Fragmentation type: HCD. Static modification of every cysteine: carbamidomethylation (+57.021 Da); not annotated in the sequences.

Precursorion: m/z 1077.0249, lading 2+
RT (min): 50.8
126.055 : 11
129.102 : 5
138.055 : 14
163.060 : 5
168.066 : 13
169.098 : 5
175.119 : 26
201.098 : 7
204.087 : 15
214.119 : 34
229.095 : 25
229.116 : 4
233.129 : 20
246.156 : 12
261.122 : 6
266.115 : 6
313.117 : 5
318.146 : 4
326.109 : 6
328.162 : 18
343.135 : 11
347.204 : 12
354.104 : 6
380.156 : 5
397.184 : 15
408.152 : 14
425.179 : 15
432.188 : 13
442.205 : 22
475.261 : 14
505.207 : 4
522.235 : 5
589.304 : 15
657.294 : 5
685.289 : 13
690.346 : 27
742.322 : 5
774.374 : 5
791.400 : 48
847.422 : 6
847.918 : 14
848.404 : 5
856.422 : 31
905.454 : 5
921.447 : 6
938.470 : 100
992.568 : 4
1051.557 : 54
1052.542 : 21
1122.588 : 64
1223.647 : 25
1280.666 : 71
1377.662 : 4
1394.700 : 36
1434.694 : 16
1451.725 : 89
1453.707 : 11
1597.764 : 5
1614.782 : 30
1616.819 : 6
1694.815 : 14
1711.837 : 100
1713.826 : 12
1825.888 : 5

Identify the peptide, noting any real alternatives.
VNNNPYGNGTAIFTTNGATAR (confidence 99%)

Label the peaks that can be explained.
175.119	y1
201.098	internal NN-CO
214.119	b2
229.095	internal NN
233.129	internal PY-CO
246.156	y2
261.122	internal PY
318.146	internal PYG
328.162	b3
343.135	internal NNN
347.204	y3
425.179	b4-NH3
432.188	internal NPYG
442.205	b4
475.261	y5
522.235	b5-NH3
589.304	y6
685.289	b6-NH3
690.346	y7
742.322	b7-NH3
774.374	y8-NH3
791.400	y8
847.422	y17-H2O++
847.918	y17-NH3++
856.422	y17++
921.447	y9-NH3
938.470	y9
1051.557	y10
1122.588	y11
1223.647	y12
1280.666	y13
1377.662	y14-NH3
1394.700	y14
1434.694	y15-NH3
1451.725	y15
1597.764	y16-NH3
1614.782	y16
1694.815	y17-NH3
1711.837	y17
1825.888	y18

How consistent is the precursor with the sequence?
Against the calculated m/z of 1077.0221, the error is +2.6 ppm.

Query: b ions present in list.
b2, b3 and b4.